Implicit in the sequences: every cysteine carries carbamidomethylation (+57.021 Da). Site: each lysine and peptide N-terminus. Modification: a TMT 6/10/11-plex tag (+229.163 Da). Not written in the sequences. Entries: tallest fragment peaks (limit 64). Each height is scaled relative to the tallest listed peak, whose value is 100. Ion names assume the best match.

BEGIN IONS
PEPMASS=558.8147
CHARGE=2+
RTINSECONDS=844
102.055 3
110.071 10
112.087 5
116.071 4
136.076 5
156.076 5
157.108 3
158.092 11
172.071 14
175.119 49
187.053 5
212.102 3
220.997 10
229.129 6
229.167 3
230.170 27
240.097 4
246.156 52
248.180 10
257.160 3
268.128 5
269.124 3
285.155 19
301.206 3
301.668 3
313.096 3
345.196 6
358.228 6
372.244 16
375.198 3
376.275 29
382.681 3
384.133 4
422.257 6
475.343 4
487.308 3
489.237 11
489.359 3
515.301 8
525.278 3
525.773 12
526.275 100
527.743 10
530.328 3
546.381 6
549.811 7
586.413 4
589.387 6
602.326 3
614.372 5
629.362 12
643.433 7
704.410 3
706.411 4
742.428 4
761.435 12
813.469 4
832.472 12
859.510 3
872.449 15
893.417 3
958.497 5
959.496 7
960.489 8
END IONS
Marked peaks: 102.055 [immonium E], 112.087 [immonium R-NH3], 157.108 [y1-H2O], 158.092 [y1-NH3], 175.119 [y1], 230.170 [whole tag], 301.668 [y6++], 345.196 [b1], 375.198 [y3], 487.308 [a3], 515.301 [b3], 549.811 [precursor-H2O++], 602.326 [y6], 614.372 [b4], 742.428 [b6], 813.469 [b7]
Candidate sequences:
1) DAVVAGAER [0.99]
Molecular formula: C44[13C]4H82N13[15N]O16; Monoisotopic mass: 1115.6138 Da; Precursor error: +1.0 ppm; Intensity explained: 23%; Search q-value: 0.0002; Measured neutral mass: 1115.615 Da; Order not shown by the fragments: A2-V3, A5-G6

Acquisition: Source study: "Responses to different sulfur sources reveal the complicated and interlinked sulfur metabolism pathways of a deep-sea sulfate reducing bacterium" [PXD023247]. The material is from Oceanidesulfovibrio marinus. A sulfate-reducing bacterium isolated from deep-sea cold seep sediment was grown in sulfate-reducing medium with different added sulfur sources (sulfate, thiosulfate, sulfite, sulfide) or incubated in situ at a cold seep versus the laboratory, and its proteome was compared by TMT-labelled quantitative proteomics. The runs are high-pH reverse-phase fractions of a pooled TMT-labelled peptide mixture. Sample conditions: run type: fraction series; strain: CS1; material: cells. Proteolytic enzyme: trypsin. Spectra were acquired by HCD fragmentation; the instrument was Q Exactive Plus.